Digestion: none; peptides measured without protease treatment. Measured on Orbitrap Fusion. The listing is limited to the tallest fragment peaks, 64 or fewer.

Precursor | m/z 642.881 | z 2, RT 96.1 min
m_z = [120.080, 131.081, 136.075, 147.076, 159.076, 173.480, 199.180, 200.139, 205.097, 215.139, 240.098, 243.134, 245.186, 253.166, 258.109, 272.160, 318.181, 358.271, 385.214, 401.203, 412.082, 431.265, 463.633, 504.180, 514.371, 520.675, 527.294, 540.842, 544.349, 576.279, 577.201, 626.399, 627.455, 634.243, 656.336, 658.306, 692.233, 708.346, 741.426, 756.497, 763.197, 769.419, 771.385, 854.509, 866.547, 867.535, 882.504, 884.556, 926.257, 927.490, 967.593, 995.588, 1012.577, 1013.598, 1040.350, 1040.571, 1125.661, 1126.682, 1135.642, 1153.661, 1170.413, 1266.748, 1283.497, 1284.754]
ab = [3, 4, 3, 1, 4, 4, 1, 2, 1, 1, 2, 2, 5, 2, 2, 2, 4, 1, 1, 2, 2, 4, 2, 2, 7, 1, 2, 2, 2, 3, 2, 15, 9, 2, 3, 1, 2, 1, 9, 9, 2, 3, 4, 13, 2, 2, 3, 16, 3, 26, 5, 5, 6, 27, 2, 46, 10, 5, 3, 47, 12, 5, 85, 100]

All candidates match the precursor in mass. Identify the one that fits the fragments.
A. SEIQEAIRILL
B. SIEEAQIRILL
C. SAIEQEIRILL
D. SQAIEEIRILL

The peptide is SAIEQEIRILL (C). Number of matched b and y ions: 9 for A, 9 for B, 16 for C and 10 for D.

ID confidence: secure, 99%
Matched peaks: 131.081: a2, 159.076: b2, 215.139: int(IE-28), 240.098: int(EQ-18), 243.134: int(IE), 245.186: y2, 258.109: int(EQ), 272.160: b3, 358.271: y3, 401.203: b4, 514.371: y4, 527.294: int(QEIR), 627.455: y5, 658.306: b6, 756.497: y6, 771.385: b7, 866.547: y7-18, 867.535: y7-17, 884.556: y7, 927.490: b8, 995.588: y8-18, 1012.577: a9, 1013.598: y8, 1040.571: b9, 1125.661: a10, 1126.682: y9, 1135.642: b10-18, 1153.661: b10, 1284.754: precursor